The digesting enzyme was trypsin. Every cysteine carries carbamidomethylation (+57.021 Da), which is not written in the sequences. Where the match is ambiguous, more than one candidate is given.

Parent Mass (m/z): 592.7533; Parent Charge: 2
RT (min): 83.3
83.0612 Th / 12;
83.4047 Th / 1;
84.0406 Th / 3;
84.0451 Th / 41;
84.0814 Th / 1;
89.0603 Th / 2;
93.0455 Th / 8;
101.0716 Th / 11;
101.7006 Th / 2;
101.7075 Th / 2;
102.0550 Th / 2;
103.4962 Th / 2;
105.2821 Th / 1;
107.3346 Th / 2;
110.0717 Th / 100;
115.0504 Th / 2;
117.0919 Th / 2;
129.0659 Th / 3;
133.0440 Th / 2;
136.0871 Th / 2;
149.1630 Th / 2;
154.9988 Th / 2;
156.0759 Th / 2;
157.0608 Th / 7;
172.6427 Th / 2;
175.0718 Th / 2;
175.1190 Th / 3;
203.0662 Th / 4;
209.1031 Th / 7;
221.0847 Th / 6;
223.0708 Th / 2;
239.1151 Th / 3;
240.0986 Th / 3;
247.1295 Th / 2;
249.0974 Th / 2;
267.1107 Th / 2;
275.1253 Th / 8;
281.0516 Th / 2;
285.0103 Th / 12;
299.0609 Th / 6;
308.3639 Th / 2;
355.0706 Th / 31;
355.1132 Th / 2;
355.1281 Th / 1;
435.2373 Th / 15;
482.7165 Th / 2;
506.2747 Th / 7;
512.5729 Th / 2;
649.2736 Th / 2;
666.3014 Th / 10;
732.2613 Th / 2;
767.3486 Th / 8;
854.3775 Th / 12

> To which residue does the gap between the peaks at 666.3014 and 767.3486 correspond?
A gap of 101.0472 fits threonine (T), residue mass 101.0477.

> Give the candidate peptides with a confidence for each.
SDQSTCAPYR (confident, 99%)

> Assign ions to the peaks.
84.0451 → Q-NH3 immonium
435.2373 → y3
854.3775 → y7
101.0716 → Q immonium
666.3014 → y5
767.3486 → y6
506.2747 → y4
203.0662 → b2
175.1190 → y1
482.7165 → y8-H2O^2
732.2613 → b7-H2O
175.0718 → a2
649.2736 → y5-NH3
133.0440 → C(cam) immonium

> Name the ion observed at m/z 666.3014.
m/z: 666.3014 | Ion: y5 | Description: the last 5 residues (CAPYR), charge 1+

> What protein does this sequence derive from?
Hydrogenase 2 large subunit (BB432_02915, A0AAX0RII0, Helicobacter pylori), residues 458 to 467; the same sequence is also encoded elsewhere (other genes: 3).

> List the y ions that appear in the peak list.
y1, y3, y4, y5, y6 and y7.